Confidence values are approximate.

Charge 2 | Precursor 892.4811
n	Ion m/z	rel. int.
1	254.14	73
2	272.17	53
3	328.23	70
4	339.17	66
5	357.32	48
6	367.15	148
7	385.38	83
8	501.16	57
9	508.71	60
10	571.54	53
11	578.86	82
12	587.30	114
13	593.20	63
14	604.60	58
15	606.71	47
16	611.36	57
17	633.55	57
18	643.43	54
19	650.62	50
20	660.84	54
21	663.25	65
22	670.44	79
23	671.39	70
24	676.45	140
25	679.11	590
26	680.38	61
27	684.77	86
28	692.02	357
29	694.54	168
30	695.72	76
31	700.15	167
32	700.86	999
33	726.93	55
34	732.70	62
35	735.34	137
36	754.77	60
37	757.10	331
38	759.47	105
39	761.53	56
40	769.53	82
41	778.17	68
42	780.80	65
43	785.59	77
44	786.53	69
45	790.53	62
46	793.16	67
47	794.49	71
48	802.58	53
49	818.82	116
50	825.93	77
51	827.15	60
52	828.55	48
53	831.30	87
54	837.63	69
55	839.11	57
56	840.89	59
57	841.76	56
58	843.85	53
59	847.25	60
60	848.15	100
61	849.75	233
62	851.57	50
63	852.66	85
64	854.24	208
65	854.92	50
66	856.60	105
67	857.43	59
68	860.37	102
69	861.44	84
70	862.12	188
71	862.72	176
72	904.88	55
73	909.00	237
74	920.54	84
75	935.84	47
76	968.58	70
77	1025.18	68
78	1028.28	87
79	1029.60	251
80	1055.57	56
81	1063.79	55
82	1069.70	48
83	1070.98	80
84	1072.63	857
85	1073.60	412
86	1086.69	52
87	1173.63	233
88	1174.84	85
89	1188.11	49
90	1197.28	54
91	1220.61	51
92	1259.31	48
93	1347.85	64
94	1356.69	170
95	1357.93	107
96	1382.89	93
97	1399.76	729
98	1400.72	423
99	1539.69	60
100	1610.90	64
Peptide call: no reliable match

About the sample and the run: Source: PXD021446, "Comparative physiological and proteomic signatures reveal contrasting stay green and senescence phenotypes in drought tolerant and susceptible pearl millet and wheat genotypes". Species listed for the study: Triticum aestivum and [Pennisetum] glaucum subsp. monodii. Comparative physiological and proteomic study of drought stress responses in drought-tolerant and susceptible genotypes of pearl millet (843-22B, ICTP8203) and wheat (White Fife, TRI 5630). Roots, leaves and seeds were collected from well-watered control and drought-stressed plants with four biological replicates per condition to define stay-green and senescence proteome signatures. The digesting enzyme was trypsin. Mass spectrometer: LTQ Orbitrap Elite. Fragmentation method: CID. Fragment masses are of low resolution, good to about 0.5 m/z.